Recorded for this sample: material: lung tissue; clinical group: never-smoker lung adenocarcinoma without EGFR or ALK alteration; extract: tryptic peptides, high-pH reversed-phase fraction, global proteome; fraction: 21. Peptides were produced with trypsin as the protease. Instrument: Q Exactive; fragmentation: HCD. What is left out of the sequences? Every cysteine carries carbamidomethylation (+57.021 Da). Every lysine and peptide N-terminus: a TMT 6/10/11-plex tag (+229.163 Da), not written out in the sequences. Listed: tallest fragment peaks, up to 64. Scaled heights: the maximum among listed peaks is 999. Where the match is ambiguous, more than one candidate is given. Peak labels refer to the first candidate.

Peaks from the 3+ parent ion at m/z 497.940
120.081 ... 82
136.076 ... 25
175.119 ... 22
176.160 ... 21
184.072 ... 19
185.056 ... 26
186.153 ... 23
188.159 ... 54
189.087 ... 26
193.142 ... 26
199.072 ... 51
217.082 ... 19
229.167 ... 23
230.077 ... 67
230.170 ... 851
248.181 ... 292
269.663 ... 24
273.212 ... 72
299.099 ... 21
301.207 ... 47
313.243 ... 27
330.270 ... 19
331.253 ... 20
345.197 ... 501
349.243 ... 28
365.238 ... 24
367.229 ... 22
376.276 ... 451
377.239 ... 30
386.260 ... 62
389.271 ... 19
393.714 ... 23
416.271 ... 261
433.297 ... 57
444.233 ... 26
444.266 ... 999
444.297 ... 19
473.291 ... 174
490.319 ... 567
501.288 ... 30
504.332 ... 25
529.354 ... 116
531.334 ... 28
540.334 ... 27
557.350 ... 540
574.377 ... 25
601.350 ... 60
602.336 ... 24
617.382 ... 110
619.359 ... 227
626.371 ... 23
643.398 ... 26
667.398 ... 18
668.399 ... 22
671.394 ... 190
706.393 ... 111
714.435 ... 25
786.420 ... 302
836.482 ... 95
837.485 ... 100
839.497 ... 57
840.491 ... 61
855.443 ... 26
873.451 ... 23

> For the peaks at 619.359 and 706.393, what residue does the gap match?
A residue mass of 87.032, that of serine (S), matches the observed gap of 87.034.

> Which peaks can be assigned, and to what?
376.276: y(1) +K, 490.319: y(2) +N, 619.359: y(3) +E, 706.393: y(4) +S, 345.197: b(1) +D, 444.266: b(2) +V, 557.350: b(3) +L, 671.394: b(4) +N, 786.420: b(5) +D, 873.451: b(6) +S, 473.291: y(2)-NH3, 601.350: y(3)-H2O, 602.336: y(3)-NH3, 855.443: b(6)-H2O, 416.271: a(2), 529.354: a(3), 643.398: a(4), 189.087: internal-SE-CO, 199.072: internal-SE-H2O, 217.082: internal-SE, 230.077: internal-ND, 230.170: whole tag

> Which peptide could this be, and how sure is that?
1) DVLNDSENK | high

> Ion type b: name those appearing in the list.
b1, b2, b3, b4, b5 and b6.

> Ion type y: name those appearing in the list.
y1, y2, y3 and y4.

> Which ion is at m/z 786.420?
m/z 786.420 represents b(5), namely the first 5 residues (DVLND), charge 1+.

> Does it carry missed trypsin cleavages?
No missed cleavages.